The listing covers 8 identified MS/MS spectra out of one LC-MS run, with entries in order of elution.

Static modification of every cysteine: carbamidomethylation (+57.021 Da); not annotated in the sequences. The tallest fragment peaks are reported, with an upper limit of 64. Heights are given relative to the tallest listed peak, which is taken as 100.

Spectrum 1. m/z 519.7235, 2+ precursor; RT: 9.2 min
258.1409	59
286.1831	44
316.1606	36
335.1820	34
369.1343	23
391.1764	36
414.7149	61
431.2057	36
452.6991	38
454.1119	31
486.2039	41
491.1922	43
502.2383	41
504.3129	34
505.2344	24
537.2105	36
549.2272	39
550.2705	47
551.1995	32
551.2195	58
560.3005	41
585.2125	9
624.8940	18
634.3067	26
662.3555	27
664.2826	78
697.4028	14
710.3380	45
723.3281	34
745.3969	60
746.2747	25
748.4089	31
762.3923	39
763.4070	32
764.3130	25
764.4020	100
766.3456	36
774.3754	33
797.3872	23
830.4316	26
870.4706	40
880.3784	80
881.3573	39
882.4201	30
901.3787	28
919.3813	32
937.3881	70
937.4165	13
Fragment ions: 391.1764: y3; 551.2195: y4; 880.3784: y7; 937.3881: y8; 258.1409: y2-H2O; 919.3813: y8-H2O
Rank 1: TGDTLCDEK - 98%
Source protein: Elongation factor G (fusA, A0A1M5L9A9) | Position in protein: 404-412 | Neutral mass: 1037.432 Da

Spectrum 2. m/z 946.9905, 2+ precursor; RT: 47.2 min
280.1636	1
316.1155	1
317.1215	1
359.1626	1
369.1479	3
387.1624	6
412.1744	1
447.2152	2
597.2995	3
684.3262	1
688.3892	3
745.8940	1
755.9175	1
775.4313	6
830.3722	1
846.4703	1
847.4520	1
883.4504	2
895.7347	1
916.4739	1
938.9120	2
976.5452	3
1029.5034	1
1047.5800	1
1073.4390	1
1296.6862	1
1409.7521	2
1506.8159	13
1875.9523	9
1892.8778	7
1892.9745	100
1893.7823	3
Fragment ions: 447.2152: y4; 688.3892: y6; 775.4313: y7; 1296.6862: y12; 1409.7521: y13; 1506.8159: y14; 387.1624: b4; 597.2995: b6; 684.3262: b7; 369.1479: b4-H2O; 830.3722: b8-NH3; 1892.9745: prec
Rank 1: SNNAPISYATVSLKENGK - 90%
Source protein: Outer membrane receptor for ferrienterochelin and colicins (SAMN05444388_103236, A0A1M5KW87) | Position in protein: 33-50 | Neutral mass: 1891.966 Da

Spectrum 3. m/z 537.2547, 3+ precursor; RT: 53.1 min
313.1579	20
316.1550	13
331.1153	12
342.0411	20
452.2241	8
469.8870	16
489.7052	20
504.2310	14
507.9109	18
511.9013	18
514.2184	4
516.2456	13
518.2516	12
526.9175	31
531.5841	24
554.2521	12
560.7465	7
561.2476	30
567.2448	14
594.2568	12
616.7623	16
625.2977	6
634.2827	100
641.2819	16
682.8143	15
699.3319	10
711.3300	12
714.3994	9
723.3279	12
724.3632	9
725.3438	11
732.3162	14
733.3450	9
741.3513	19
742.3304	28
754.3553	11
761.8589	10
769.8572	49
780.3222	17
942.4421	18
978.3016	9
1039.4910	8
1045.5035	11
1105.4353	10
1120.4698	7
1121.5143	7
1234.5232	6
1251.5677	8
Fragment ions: 554.2521: y4; 641.2819: y5; 754.3553: y6; 1120.4698: y9; 560.7465: y9(2+); 634.2827: y10(2+); 741.3513: y12(2+); 769.8572: y13(2+); 732.3162: b13(2+); 1039.4910: b10-NH3; 723.3279: b13-H2O(2+); 531.5841: prec-NH3(3+); 452.2241: HNLS internal
Rank 1: AGTLFDHNLSDYEK - 99%
Source protein: ATP-binding protein (Fjoh_3012, A5FFI7) | Position in protein: 351-364 | Neutral mass: 1608.742 Da

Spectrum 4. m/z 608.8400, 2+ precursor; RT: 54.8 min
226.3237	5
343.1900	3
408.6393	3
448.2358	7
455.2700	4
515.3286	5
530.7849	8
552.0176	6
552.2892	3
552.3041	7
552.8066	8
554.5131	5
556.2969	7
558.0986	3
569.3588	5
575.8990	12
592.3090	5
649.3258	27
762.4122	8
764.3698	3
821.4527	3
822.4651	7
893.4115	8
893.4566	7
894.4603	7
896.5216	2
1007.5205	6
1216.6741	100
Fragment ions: 592.3090: y6; 649.3258: y7; 762.4122: y8; 893.4566: y9; 552.3041: y11(2+); 455.2700: b4; 1216.6741: prec; 552.8066: y11(2+)+i; 894.4603: y9+i
Rank 1: IPIMIGGATTSR - 90%
Source protein: Methionine synthase (SAMN05444388_101425, A0A1M5GI80) | Position in protein: 496-507 | Neutral mass: 1215.665 Da

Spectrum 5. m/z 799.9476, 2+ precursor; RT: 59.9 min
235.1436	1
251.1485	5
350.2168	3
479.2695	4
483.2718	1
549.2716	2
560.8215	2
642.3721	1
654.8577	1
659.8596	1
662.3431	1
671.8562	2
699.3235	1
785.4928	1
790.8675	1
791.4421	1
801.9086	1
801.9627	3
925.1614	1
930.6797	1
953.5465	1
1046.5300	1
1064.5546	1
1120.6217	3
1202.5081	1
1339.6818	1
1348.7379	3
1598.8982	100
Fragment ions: 1120.6217: y10; 560.8215: y10(2+); 1348.7379: y12; 251.1485: b2; 350.2168: b3; 479.2695: b4; 1339.6818: b12; 791.4421: prec-NH3(2+)
Rank 1: HIVEPALESSIYIK - 90%
Source protein: Succinylglutamate desuccinylase/Aspartoacylase catalytic domain-containing protein (SAMN05444388_10990, A0A1M5S1R5) | Position in protein: 228-241 | Neutral mass: 1597.881 Da

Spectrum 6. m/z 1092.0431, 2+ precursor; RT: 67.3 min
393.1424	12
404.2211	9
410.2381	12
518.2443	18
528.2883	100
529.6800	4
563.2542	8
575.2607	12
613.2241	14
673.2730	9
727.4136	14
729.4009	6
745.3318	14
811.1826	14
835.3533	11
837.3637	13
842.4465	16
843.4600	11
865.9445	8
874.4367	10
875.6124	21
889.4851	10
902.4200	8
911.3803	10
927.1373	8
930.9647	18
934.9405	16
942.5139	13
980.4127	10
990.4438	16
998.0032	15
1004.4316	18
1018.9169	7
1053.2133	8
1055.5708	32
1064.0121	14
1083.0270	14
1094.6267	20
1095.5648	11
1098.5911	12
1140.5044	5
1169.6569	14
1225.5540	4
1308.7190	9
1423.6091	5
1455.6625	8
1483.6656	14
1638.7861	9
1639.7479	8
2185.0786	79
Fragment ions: 528.2883: y5; 842.4465: y8; 1055.5708: y10; 998.0032: y18(2+); 575.2607: b6; 1455.6625: b13; 835.3533: b8-NH3; 1225.5540: b11-NH3; 1638.7861: b15-NH3; 1083.0270: prec-H2O(2+); 393.1424: DNY internal
Rank 1: STTIGDNYYLNVNSIPNAAR - 90%
Source protein: TonB-dependent receptor (Fjoh_4493, A5FBD0) | Position in protein: 746-765 | Neutral mass: 2182.072 Da

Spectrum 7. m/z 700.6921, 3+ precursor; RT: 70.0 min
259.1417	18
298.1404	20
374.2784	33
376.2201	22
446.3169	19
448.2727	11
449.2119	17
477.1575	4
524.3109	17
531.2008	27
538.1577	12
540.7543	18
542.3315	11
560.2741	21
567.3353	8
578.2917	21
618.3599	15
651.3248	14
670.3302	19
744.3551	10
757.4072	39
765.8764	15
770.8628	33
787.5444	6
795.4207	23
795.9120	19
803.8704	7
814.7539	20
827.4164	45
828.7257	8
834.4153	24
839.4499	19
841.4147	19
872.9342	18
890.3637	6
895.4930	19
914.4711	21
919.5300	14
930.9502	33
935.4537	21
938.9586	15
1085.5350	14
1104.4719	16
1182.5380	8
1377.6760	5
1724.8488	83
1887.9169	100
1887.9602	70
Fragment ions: 374.2784: y3; 1377.6760: y12; 770.8628: y13(2+); 827.4164: y14(2+); 1724.8488: y15; 1887.9169: y16; 376.2201: b3; 1182.5380: b10; 542.3315: b5-H2O; 935.4537: b8-NH3
Rank 1: VIYAIYNDDDVLM(+15.99)NAVKK - 90%
Source protein: Quinol:cytochrome c oxidoreductase membrane protein (SAMN05444388_101278, A0A1M5G713) | Position in protein: 5-22 | Neutral mass: 2099.054 Da

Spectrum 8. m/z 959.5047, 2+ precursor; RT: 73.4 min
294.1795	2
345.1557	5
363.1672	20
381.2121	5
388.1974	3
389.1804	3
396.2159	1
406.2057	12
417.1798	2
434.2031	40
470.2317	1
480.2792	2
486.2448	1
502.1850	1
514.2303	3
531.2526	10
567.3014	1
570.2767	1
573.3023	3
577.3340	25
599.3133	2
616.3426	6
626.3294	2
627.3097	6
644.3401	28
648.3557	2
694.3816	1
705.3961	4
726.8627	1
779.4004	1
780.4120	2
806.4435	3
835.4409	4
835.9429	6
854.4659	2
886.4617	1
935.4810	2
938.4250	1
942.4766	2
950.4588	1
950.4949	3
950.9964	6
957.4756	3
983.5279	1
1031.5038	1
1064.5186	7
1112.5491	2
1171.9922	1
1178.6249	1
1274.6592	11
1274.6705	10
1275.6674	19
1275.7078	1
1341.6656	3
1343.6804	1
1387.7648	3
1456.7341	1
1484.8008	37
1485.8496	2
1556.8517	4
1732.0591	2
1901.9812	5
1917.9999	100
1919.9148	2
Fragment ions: 294.1795: y2; 381.2121: y3; 480.2792: y4; 577.3340: y5; 705.3961: y7; 806.4435: y8; 935.4810: y9; 1064.5186: y10; 1274.6592: y12; 1387.7648: y13; 694.3816: y13(2+); 1484.8008: y14; 835.4409: y16(2+); 363.1672: b3; 434.2031: b4; 531.2526: b5; 644.3401: b6; 854.4659: b8; 983.5279: b9; 1112.5491: b10; 1341.6656: b13; 345.1557: b3-H2O; 417.1798: b4-NH3; 514.2303: b5-NH3; 626.3294: b6-H2O; 627.3097: b6-NH3; 406.2057: a4; 616.3426: a6; 950.4949: prec-H2O(2+); 950.9964: prec-NH3(2+); 1917.9999: prec; 570.2767: PLEET internal; 835.9429: y16(2+)+i
Rank 1: FTNAPLPLEETGAPVSFK - 99%
Neutral mass: 1916.995 Da

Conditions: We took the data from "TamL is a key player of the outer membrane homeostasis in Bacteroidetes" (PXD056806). The material is from Flavobacterium johnsoniae. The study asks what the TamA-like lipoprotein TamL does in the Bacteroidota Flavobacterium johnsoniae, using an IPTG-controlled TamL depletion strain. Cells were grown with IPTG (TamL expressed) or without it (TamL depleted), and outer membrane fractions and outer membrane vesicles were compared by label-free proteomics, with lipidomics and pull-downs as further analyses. Digestion enzyme: trypsin. Run on timsTOF Pro.